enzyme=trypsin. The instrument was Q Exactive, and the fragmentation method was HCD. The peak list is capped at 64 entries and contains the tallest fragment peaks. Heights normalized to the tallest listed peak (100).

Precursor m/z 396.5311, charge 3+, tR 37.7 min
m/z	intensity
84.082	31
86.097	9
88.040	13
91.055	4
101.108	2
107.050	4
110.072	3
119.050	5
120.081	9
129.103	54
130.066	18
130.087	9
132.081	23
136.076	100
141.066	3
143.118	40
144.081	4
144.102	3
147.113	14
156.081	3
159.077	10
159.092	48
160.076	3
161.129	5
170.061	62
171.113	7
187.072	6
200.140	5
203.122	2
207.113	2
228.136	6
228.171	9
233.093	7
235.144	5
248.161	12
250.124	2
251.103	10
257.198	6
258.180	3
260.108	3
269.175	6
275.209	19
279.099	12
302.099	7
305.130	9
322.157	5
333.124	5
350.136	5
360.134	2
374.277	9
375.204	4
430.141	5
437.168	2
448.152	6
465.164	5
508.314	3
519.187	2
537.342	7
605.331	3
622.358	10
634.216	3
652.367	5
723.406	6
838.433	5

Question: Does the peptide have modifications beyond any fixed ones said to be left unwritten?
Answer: None to report.

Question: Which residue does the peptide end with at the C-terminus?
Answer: K = lysine.

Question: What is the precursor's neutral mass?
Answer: It is 1186.571 Da, since (m/z − 1.00728) × 3 gives that value.

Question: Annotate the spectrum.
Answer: 136.076 [immonium Y], 129.103 [y1-H2O], 159.092 [immonium W], 84.082 [immonium K-NH3], 275.209 [y2], 147.113 [y1], 88.040 [immonium D], 374.277 [y3], 130.087 [y1-NH3], 537.342 [y4], 302.099 [internal DAD], 269.175 [y4++], 723.406 [y6], 257.198 [y2-H2O], 652.367 [y5], 465.164 [internal YDAD], 350.136 [internal YDA], 838.433 [y7], 322.157 [a2], 258.180 [y2-NH3], 101.108 [immonium K]

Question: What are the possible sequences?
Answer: WYDADYVKK
Estimated confidence: 0.99

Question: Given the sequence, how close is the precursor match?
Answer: The calculated value is m/z 396.5292, and the resulting error is +4.7 ppm.

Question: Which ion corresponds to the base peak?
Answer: The peak at m/z 136.076 is immonium Y: the immonium ion of tyrosine.

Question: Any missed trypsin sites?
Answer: The peptide has 1, after K8.

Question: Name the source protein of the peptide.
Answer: Nitrite oxidoreductase subunit A (narG, Q1PZD8, Kuenenia stuttgartiensis), residues 371 to 379.